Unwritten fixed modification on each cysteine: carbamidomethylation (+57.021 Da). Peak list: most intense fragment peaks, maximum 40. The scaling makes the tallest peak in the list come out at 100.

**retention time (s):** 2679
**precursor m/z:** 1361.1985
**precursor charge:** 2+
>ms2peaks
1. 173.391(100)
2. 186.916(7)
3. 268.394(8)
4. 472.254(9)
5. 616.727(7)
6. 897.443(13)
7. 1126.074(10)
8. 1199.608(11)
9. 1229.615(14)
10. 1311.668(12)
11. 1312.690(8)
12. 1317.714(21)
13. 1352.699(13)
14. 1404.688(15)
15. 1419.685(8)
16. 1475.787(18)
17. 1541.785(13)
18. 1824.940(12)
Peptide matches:
* VPGAFPDNVVSYSAPNASTVVFQLNK (confidence 60%)
Precursor neutral mass: 2720.382 Da
Fragment assignments: 1317.714 -> y12 | 1475.787 -> y14 | 1404.688 -> b14 | 897.443 -> b9 | 1352.699 -> parent-NH3(2+) | 1311.668 -> y25(2+) | 1824.940 -> y17 | 472.254 -> b5

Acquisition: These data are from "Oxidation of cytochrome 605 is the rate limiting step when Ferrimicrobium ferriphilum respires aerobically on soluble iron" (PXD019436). Origin (species): Ferrimicrobium acidiphilum DSM 19497. Sample conditions: run type: fraction series; strain: DSM 19497; material: cells; fraction: basic reverse phase fraction 02. Digestion: trypsin. Precursors were fragmented using HCD; instrument: Orbitrap Fusion.